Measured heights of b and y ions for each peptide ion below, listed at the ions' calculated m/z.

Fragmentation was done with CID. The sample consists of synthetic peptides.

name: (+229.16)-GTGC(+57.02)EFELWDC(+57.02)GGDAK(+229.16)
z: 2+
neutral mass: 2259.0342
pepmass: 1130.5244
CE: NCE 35
| MZ | rel. int. | ion |
| --- | --- | --- |
| 376.276 | 0.15 | y1 |
| 388.239 | 0.03 | b2 |
| 445.261 | 0.03 | b3 |
| 447.313 | 0.86 | y2 |
| 562.340 | 0.07 | y3 |
| 605.291 | 0.07 | b4 |
| 619.361 | 0.04 | y4 |
| 676.383 | 0.12 | y5 |
| 690.327 | 0.01 | y10++ |
| 734.334 | 0.26 | b5 |
| 836.413 | 0.91 | y6 |
| 881.402 | 0.21 | b6 |
| 936.908 | 0.02 | y14++ |
| 951.440 | 0.40 | y7 |
| 1010.445 | 0.76 | b7 |
| 1137.520 | 0.10 | y8 |
| 1250.604 | 0.29 | y9 |
| 1309.608 | 0.26 | b9 |
| 1379.646 | 0.10 | y10 |
| 1424.635 | 1.00 | b10 |
| 1526.715 | 0.16 | y11 |
| 1584.666 | 0.06 | b11 |
| 1641.688 | 0.03 | b12 |
| 1655.757 | 0.03 | y12 |
| 1698.709 | 0.05 | b13 |
| 1813.736 | 0.57 | b14 |
| 1815.788 | 0.05 | y13 |
| 1872.809 | 0.03 | y14 |
| 1884.773 | 0.07 | b15 |
| 1973.857 | 0.02 | y15 |
//

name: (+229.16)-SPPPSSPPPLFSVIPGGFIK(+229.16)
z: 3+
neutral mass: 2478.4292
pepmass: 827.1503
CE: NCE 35
| MZ | rel. int. | ion |
| --- | --- | --- |
| 317.202 | 0.15 | b1 |
| 318.718 | 0.02 | y3++ |
| 376.276 | 0.09 | y1 |
| 424.266 | 0.15 | y6++ |
| 480.808 | 0.07 | y7++ |
| 489.360 | 0.07 | y2 |
| 573.858 | 0.01 | y9++ |
| 636.428 | 0.07 | y3 |
| 693.450 | 0.08 | y4 |
| 695.393 | 0.03 | b5 |
| 703.934 | 0.01 | y11++ |
| 750.471 | 0.08 | y5 |
| 752.460 | 0.16 | y12++ |
| 782.425 | 0.27 | b6 |
| 800.987 | 0.02 | y13++ |
| 847.524 | 1.00 | y6 |
| 849.513 | 0.16 | y14++ |
| 936.545 | 0.01 | y16++ |
| 960.608 | 0.16 | y7 |
| 976.530 | 0.02 | b8 |
| 1033.598 | 0.01 | y18++ |
| 1059.676 | 0.02 | y8 |
| 1146.708 | 0.02 | y9 |
| 1186.667 | 0.03 | b10 |
| 1519.836 | 0.01 | b13 |
| 1632.920 | 0.08 | b14 |
//

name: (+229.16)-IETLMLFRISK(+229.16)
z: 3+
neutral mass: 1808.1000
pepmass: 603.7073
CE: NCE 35
| MZ | rel. int. | ion |
| --- | --- | --- |
| 188.642 | 0.02 | y1++ |
| 343.254 | 0.17 | b1 |
| 366.750 | 0.05 | y4++ |
| 376.276 | 0.26 | y1 |
| 440.284 | 0.10 | y5++ |
| 463.308 | 0.81 | y2 |
| 472.297 | 0.29 | b2 |
| 496.826 | 0.07 | y6++ |
| 562.347 | 0.07 | y7++ |
| 573.345 | 0.10 | b3 |
| 576.392 | 0.83 | y3 |
| 617.365 | 0.45 | b8++ |
| 618.889 | 0.12 | y8++ |
| 669.412 | 0.50 | y9++ |
| 673.907 | 0.07 | b9++ |
| 686.429 | 0.38 | b4 |
| 717.423 | 0.14 | b10++ |
| 732.493 | 0.02 | y4 |
| 733.934 | 1.00 | y10++ |
| 817.469 | 0.81 | b5 |
| 930.553 | 0.43 | b6 |
| 1077.622 | 0.10 | b7 |
//

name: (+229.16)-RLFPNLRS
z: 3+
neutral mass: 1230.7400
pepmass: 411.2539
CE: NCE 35
| MZ | rel. int. | ion |
| --- | --- | --- |
| 131.579 | 0.03 | y2++ |
| 193.639 | 0.28 | b1++ |
| 245.143 | 0.05 | y4++ |
| 250.181 | 0.19 | b2++ |
| 262.151 | 0.03 | y2 |
| 293.669 | 0.41 | y5++ |
| 323.716 | 0.30 | b3++ |
| 367.203 | 0.23 | y6++ |
| 372.242 | 0.05 | b4++ |
| 375.235 | 0.16 | y3 |
| 386.271 | 0.11 | b1 |
| 429.263 | 0.62 | b5++ |
| 485.805 | 0.43 | b6++ |
| 489.278 | 0.28 | y4 |
| 499.355 | 0.20 | b2 |
| 586.331 | 1.00 | y5 |
| 646.424 | 0.07 | b3 |
| 733.399 | 0.09 | y6 |
| 846.483 | 0.04 | y7 |
| 857.519 | 0.03 | b5 |
//

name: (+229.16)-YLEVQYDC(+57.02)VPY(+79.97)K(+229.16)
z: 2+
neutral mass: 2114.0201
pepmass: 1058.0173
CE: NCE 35
| MZ | rel. int. | ion |
| --- | --- | --- |
| 376.276 | 0.15 | y1 |
| 393.234 | 0.08 | b1 |
| 506.318 | 0.10 | b2 |
| 619.305 | 0.04 | y2 |
| 635.360 | 0.33 | b3 |
| 716.358 | 1.00 | y3 |
| 734.429 | 0.21 | b4 |
| 740.841 | 0.01 | y9++ |
| 815.427 | 0.11 | y4 |
| 861.904 | 0.02 | y11++ |
| 862.487 | 0.24 | b5 |
| 975.457 | 0.19 | y5 |
| 1025.551 | 0.50 | b6 |
| 1090.484 | 0.17 | y6 |
| 1140.578 | 0.46 | b7 |
| 1253.547 | 0.16 | y7 |
| 1300.608 | 0.17 | b8 |
| 1381.606 | 0.04 | y8 |
| 1399.677 | 0.55 | b9 |
| 1480.674 | 0.09 | y9 |
| 1496.729 | 0.01 | b10 |
| 1609.717 | 0.02 | y10 |
| 1722.801 | 0.04 | y11 |
| 1739.759 | 0.01 | b11 |
//

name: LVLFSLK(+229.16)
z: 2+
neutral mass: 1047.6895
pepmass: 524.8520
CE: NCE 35
| MZ | rel. int. | ion |
| --- | --- | --- |
| 213.160 | 0.22 | b2 |
| 326.244 | 0.23 | b3 |
| 362.234 | 0.02 | y4++ |
| 376.276 | 1.00 | y1 |
| 418.776 | 0.53 | y5++ |
| 468.310 | 0.08 | y6++ |
| 473.312 | 0.33 | b4 |
| 489.360 | 0.46 | y2 |
| 560.344 | 0.21 | b5 |
| 576.392 | 0.65 | y3 |
| 673.428 | 0.44 | b6 |
| 723.460 | 0.55 | y4 |
| 836.544 | 0.35 | y5 |
//

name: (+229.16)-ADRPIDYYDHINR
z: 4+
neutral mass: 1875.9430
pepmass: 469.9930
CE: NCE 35
| MZ | rel. int. | ion |
| --- | --- | --- |
| 175.119 | 0.03 | y1 |
| 270.156 | 0.23 | y4++ |
| 273.137 | 0.03 | y6+++ |
| 286.671 | 0.17 | b3++ |
| 289.162 | 0.17 | y2 |
| 301.207 | 0.02 | b1 |
| 327.670 | 0.04 | y5++ |
| 391.740 | 0.01 | b5++ |
| 402.246 | 0.34 | y3 |
| 403.528 | 0.15 | y9+++ |
| 409.201 | 0.01 | y6++ |
| 416.234 | 0.09 | b2 |
| 435.879 | 0.03 | y10+++ |
| 449.253 | 0.71 | b6++ |
| 487.913 | 0.02 | y11+++ |
| 490.733 | 0.15 | y7++ |
| 492.575 | 0.29 | b10+++ |
| 530.785 | 0.11 | b7++ |
| 539.305 | 0.12 | y4 |
| 548.246 | 0.05 | y8++ |
| 568.284 | 0.09 | b12+++ |
| 572.335 | 0.02 | b3 |
| 604.788 | 0.02 | y9++ |
| 612.317 | 0.14 | b8++ |
| 653.315 | 0.09 | y10++ |
| 654.332 | 0.09 | y5 |
| 669.830 | 1.00 | b9++ |
| 731.365 | 0.01 | y11++ |
| 738.359 | 0.15 | b10++ |
//

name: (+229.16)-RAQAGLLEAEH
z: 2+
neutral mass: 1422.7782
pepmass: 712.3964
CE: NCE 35
| MZ | rel. int. | ion |
| --- | --- | --- |
| 285.119 | 0.02 | y2 |
| 356.156 | 0.07 | y3 |
| 386.271 | 0.03 | b1 |
| 413.758 | 0.03 | b6++ |
| 470.301 | 0.04 | b7++ |
| 484.246 | 0.03 | y9++ |
| 485.199 | 0.02 | y4 |
| 519.764 | 0.01 | y10++ |
| 534.822 | 0.28 | b8++ |
| 570.340 | 0.21 | b9++ |
| 585.367 | 0.08 | b3 |
| 598.283 | 0.11 | y5 |
| 634.862 | 1.00 | b10++ |
| 656.404 | 0.07 | b4 |
| 768.389 | 0.03 | y7 |
| 826.510 | 0.11 | b6 |
| 839.426 | 0.02 | y8 |
| 939.594 | 0.06 | b7 |
| 1038.521 | 0.02 | y10 |
| 1068.636 | 0.20 | b8 |
| 1139.673 | 0.12 | b9 |
| 1268.716 | 0.42 | b10 |
//